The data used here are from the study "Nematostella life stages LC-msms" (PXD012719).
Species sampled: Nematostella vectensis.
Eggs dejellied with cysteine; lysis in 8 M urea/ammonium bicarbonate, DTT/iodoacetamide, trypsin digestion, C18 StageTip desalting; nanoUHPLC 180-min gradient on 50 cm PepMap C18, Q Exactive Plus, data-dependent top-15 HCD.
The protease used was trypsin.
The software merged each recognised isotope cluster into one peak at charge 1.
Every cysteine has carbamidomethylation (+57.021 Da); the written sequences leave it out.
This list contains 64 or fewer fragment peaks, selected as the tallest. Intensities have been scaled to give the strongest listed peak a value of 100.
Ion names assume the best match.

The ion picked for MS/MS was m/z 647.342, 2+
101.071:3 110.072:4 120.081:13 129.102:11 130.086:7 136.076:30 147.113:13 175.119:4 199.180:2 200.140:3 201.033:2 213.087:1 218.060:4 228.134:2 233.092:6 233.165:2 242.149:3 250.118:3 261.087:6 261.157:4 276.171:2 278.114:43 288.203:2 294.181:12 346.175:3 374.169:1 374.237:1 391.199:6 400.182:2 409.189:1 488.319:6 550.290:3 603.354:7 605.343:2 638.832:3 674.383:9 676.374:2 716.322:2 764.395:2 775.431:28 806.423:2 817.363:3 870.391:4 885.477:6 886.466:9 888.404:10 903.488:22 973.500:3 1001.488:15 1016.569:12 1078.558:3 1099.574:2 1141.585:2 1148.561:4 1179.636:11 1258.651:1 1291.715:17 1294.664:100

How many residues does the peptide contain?
11 residues long.

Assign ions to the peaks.
y1 +R (175.12); y2 +I (288.20); y4 +TV (488.32); y6 +AD (674.38); y7 +T (775.43); y8 +Q (903.49); y9 +I (1016.57); b2 +YN (278.11); b3 +I (391.20); y8-H2O (885.48); y8-NH3 (886.47); b2-NH3 (261.09); b3-NH3 (374.17); a2 (250.12); parent-NH3++ (638.83); int(NI-CO) (200.14); int(NI) (228.13); int(IQ) (242.15); Q immonium (101.07); Y immonium (136.08)

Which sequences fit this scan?
YNIQTADTVIR, 99%